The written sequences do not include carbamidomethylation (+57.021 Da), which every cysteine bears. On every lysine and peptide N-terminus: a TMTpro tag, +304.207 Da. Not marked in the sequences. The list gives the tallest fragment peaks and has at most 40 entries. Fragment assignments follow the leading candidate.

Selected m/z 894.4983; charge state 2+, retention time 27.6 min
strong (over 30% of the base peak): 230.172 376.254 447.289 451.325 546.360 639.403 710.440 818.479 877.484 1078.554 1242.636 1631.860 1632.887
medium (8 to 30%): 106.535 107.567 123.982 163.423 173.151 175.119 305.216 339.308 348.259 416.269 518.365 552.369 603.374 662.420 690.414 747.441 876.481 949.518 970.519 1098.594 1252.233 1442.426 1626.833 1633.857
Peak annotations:
y_1: 451.325
y_2: 552.369
y_3: 639.403
y_4: 710.440
y_6: 970.519
y_8: 1098.594
y_10: 1242.636
b_1: 376.254
b_2: 447.289
b_3: 546.360
b_4: 603.374
b_5: 690.414
b_6: 747.441
b_7: 818.479
b_8: 949.518
b_9: 1078.554
a_1: 348.259
a_3: 518.365
a_5: 662.420
intact tag: 305.216
Candidates:
#1 AAVGSGAMEASTK - 99%
PTMs: only the fixed ones
Formula: C63[13C]14H132N16[15N]4O25S
Bonds covered: 12 of 12
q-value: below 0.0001
Protein's organism: Mus musculus
Observed mass: 1786.982 Da

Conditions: The sample derives from Mus musculus. Sample conditions: material: medial prefrontal cortex. Enzyme: trypsin. Instrument: Orbitrap Fusion Lumos.